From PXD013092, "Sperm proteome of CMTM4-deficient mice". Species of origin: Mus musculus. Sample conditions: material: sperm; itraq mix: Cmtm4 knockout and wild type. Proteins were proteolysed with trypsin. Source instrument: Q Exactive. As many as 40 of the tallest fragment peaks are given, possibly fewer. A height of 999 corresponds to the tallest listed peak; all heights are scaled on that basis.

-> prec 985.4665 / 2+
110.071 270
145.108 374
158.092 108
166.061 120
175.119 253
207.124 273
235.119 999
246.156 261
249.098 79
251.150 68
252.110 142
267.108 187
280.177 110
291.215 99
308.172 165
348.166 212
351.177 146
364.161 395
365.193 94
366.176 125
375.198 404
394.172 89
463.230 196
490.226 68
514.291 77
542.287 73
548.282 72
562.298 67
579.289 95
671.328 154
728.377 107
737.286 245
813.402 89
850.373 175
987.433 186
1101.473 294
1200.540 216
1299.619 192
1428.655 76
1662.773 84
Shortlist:
#1 (itraq4)-YPHEVVNHLSC(cam)DEAR, very high
Molecular formula: C81[13C]3H128N25[15N]O27S; Precursor error: -2.5 ppm; Explained intensity: 91%; From protein: Sperm acrosome-associated protein 9 (Spaca9, Q7TPM5); Position in protein: 117-131; Neutral mass: 1968.918 Da; Stretches of unproven order: P2-H3, S10-C11
Peak annotations:
H immonium 110.07
cleaved tag 145.11
y1-NH3 158.09
y1 175.12
int(PH-CO) 207.12
int(PH) 235.12
y2 246.16
int(HE-H2O) 249.10
int(HL) 251.15
int(NH) 252.11
int(HE) 267.11
a1 280.18
b1 308.17
int(HEV-H2O) 348.17
int(VNH) 351.18
int(PHE) 364.16
int(NHL) 365.19
int(HEV) 366.18
y3 375.20
int(PHEV) 463.23
y4 490.23
a3 514.29
b3 542.29
int(PHEVV) 562.30
b4 671.33
y6 737.29
y7 850.37
y8 987.43
y9 1101.47
y10 1200.54
y11 1299.62
y12 1428.66
y14 1662.77